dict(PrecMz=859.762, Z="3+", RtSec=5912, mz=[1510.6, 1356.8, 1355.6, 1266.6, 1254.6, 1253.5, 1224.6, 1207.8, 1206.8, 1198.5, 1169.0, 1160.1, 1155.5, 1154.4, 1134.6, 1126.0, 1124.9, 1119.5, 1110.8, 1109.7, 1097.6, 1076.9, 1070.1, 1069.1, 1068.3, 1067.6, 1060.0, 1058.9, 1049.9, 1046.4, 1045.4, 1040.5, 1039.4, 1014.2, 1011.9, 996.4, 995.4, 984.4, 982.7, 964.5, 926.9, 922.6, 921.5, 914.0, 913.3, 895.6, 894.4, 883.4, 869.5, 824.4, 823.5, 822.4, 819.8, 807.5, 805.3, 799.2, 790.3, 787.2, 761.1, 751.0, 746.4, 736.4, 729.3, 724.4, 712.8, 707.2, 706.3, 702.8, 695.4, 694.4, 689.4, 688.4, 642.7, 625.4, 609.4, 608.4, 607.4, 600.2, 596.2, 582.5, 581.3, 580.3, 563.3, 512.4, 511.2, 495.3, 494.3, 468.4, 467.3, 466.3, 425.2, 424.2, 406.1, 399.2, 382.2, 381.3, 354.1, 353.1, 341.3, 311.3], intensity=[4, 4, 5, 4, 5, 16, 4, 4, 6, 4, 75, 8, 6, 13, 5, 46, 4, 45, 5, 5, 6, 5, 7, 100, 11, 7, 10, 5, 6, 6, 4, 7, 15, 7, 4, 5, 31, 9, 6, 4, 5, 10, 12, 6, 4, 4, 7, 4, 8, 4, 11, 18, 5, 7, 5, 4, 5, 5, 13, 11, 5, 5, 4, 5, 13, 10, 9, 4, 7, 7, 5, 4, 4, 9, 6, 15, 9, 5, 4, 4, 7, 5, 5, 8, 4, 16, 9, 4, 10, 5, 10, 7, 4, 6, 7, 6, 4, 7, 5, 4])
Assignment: QIVTPWDVKGSIVDGEEKGIDYE
Conf.: high, 99%
Not ruled out: nothing close
Formula: C115H177N27O40 | Theoretical neutral mass: 2576.2646 Da | Intensity explained: 34% | Cleavages seen: 10 of 22 | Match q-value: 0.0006 | Organism: Schizosaccharomyces pombe | Stretches of unproven order: Q1-I2, T4-W6, V8-K9, G10-I12, G15-E17, G19-E23
Assigned peaks: b3+ = 341.3; b4-H2O+ = 424.2; b4-NH3+ = 425.2; y5+ = 596.2; y6-H2O+ = 706.3; y19+++ or b13++ = 712.8; y6+ = 724.4; b14-H2O++ = 761.1; b7-H2O+ = 822.4; b7-H2O+ isotope = 823.5; y16++ = 869.5; b8-H2O+ = 921.5; y17++ = 926.9; y9+ = 1039.4; y9+ isotope = 1040.5; y19-NH3++ or y19-H2O++ = 1060.0; y20++ = 1119.5; y10+ = 1154.4; y10+ isotope = 1155.5; y21++ = 1169.0; y11+ = 1253.5; y11+ isotope = 1254.6; y14+ = 1510.6

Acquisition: The sample material stems from Schizosaccharomyces pombe OY26. The sample: strain: oy26; material: whole cell lysate; extract: in-gel digest with GluC. Proteins were digested with Glu-C. Tandem mass spectra were obtained on LTQ Orbitrap Elite by means of CID fragmentation. Fragments were measured at unit resolution, so match them within 0.5 m/z.